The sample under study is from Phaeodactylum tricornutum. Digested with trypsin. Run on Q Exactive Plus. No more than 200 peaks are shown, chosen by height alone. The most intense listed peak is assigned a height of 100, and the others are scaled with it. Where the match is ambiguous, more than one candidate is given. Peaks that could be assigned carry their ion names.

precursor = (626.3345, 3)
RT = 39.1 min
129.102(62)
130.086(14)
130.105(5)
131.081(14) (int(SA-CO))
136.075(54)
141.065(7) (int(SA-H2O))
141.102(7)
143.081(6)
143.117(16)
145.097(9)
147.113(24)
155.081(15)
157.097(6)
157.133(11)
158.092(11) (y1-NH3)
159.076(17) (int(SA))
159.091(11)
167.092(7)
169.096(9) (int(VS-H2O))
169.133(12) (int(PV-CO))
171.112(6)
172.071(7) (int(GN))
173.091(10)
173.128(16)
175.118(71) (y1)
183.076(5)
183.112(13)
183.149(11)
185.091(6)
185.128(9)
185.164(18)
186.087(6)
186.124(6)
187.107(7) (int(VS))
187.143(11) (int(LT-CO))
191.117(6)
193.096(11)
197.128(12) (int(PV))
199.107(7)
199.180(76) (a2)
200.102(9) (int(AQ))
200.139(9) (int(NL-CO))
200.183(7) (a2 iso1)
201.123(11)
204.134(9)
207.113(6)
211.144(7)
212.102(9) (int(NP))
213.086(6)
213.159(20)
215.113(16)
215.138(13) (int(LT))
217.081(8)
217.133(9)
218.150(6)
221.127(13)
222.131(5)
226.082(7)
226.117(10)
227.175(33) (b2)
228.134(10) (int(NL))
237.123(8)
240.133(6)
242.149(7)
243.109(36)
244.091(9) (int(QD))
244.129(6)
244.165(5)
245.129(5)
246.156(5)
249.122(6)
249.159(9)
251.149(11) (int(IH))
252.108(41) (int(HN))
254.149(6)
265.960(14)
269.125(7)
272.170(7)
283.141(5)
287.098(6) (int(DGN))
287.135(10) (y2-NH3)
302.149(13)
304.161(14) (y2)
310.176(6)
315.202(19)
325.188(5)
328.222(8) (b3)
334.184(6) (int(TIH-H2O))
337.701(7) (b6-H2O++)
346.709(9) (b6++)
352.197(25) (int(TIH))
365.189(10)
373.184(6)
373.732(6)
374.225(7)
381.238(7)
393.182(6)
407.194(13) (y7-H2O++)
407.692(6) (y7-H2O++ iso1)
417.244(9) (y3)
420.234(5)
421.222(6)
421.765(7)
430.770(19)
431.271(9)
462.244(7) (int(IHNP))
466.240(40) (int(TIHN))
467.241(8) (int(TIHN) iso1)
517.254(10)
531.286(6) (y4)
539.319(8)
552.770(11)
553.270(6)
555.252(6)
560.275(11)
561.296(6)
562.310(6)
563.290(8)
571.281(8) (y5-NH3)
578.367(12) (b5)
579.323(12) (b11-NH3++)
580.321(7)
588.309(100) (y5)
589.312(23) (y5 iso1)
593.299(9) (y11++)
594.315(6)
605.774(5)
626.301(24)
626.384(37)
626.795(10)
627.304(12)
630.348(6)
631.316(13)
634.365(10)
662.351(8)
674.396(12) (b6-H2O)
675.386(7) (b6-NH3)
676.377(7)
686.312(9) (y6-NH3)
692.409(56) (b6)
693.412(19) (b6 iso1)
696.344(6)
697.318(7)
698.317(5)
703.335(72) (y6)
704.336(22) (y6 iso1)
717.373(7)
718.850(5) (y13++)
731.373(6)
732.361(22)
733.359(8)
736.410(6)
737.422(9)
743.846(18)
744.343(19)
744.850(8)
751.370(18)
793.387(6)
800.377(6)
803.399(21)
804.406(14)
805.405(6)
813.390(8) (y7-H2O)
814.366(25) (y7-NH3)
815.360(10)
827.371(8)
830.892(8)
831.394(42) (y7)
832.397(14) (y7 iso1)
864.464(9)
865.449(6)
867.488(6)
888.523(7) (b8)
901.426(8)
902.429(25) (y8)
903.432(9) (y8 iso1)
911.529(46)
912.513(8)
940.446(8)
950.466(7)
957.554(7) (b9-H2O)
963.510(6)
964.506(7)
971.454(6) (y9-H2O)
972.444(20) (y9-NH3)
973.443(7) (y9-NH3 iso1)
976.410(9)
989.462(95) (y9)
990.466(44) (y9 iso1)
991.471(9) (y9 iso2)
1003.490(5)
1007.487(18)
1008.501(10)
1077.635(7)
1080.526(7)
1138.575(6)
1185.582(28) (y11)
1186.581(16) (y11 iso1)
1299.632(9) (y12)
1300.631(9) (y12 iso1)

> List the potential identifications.
LLTIHNPVSAQDGNLER
Chance of being right: 0.99

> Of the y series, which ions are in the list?
y1, y2, y3, y4, y5, y6, y7, y8, y9, y11, y12 and y13.

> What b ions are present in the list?
b2, b3, b5, b6 and b8.